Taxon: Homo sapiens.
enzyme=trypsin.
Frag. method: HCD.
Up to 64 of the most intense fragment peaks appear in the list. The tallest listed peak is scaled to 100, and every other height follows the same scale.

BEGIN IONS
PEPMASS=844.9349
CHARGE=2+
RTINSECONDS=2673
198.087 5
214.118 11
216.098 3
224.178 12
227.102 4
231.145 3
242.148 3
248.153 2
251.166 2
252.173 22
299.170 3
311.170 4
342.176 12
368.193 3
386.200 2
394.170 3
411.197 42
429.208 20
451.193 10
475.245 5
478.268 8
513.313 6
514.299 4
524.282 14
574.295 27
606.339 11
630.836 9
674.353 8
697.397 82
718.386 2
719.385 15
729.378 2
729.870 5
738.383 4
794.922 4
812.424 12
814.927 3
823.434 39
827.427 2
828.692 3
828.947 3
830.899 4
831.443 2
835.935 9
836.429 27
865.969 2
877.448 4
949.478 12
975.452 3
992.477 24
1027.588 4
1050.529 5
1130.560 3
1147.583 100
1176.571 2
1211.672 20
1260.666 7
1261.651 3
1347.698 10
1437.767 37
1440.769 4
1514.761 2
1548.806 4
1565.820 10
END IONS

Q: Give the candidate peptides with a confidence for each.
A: (carb)-GLQSLPTHDPSPLQR
Estimated confidence: 0.99
Alternatives: -

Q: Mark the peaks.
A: QS-H2O internal at 198.087, b2 at 214.118, QS internal at 216.098, LQ internal at 242.148, b3 at 342.176, b4-H2O at 411.197, b4 at 429.208, PTHD internal at 451.193, y8(2+) at 475.245, y4 at 513.313, b5-H2O at 524.282, y10(2+) at 574.295, y11(2+) at 630.836, y12(2+) at 674.353, y6 at 697.397, y13-H2O(2+) at 729.378, y13-NH3(2+) at 729.870, y13(2+) at 738.383, y14(2+) at 794.922, y7 at 812.424, p-H2O(2+) at 835.935, p-NH3(2+) at 836.429, b8 at 877.448, y8 at 949.478, b9-NH3 at 975.452, b9 at 992.477, y9 at 1050.529, y10-NH3 at 1130.560, y10 at 1147.583, b11 at 1176.571, y11 at 1260.666, y12 at 1347.698, b14 at 1514.761

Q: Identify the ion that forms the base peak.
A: Peak at m/z 1147.583, assigned y10: the last 10 residues (PTHDPSPLQR), charge 1+.

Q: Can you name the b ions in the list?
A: b2, b3, b4, b8, b9, b11 and b14.

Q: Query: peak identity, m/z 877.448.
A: Peak at m/z 877.448, assigned b8: the first 8 residues (GLQSLPTH), charge 1+.